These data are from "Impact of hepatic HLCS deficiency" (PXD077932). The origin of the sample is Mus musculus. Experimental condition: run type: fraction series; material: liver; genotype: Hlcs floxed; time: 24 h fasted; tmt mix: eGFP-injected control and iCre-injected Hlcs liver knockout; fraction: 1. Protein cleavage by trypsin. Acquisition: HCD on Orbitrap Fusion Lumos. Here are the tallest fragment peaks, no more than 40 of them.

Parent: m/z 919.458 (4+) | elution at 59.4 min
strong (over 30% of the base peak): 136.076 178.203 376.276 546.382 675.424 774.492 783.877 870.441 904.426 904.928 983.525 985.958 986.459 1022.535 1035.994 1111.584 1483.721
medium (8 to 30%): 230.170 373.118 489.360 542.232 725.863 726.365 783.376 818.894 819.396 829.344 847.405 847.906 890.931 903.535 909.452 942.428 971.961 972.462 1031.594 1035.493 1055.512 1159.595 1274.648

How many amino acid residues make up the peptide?
A total of 29 residues.

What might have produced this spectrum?
#1 (+229.16)-SSPSFSSLHYQDAGNYVC(+57.02)ETALQEVEGLK(+229.16) (0.99)

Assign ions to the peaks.
376.276: y1; 489.360: y2; 546.382: y3; 675.424: y4; 774.492: y5; 903.535: y6; 1031.594: y7; 909.452: b7; 1022.535: b8; 1159.595: b9; 725.863: b11^2; 783.376: b12^2; 818.894: b13^2; 847.405: b14^2; 904.426: b15^2; 985.958: b16^2; 1035.493: b17^2; 136.076: Y immonium; 230.170: intact tag; 726.365: b11^2 iso1; 783.877: b12^2 iso1; 819.396: b13^2 iso1; 847.906: b14^2 iso1; 904.928: b15^2 iso1; 986.459: b16^2 iso1; 1035.994: b17^2 iso1

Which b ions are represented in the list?
b7, b8, b9, b11, b12, b13, b14, b15, b16 and b17.

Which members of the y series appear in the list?
y1, y2, y3, y4, y5, y6 and y7.

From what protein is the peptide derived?
CD166 antigen (Alcam, Q61490), residues 375 to 403.